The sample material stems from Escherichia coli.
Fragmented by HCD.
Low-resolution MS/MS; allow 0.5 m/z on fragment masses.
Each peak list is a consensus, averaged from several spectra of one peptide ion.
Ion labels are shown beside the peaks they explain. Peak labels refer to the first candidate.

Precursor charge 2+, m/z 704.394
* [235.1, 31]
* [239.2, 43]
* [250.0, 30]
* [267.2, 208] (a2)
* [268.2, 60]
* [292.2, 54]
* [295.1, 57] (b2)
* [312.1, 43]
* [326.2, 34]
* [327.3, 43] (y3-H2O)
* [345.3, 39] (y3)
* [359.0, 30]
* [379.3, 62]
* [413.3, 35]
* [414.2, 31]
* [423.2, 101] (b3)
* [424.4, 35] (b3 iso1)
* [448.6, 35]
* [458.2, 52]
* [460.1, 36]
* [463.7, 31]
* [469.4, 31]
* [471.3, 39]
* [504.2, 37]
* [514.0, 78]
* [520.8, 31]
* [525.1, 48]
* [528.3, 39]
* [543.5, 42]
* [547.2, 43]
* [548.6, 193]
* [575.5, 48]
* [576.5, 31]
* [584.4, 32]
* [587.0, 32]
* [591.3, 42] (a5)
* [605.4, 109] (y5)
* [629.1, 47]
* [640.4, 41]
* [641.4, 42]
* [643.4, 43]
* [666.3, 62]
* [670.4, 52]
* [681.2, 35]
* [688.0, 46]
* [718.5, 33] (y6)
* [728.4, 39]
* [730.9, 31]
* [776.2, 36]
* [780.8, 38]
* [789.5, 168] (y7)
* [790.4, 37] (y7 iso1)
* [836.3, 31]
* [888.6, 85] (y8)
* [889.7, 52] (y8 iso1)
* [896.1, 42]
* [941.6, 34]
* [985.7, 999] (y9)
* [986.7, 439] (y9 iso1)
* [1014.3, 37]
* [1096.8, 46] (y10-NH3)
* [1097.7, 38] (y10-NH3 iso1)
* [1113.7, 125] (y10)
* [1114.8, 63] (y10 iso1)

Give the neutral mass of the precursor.
The neutral mass is 1406.773 Da, from (m/z − 1.00728) × 2.

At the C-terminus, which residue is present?
Arginine [R].

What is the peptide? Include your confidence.
MYQPVALFIGLR
Probability correct: 0.99
Not ruled out: none close

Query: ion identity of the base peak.
The peak at m/z 985.7 is assigned to y9, which represents the last 9 residues (PVALFIGLR), charge 1+.

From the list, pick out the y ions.
y3, y5, y6, y7, y8, y9 and y10.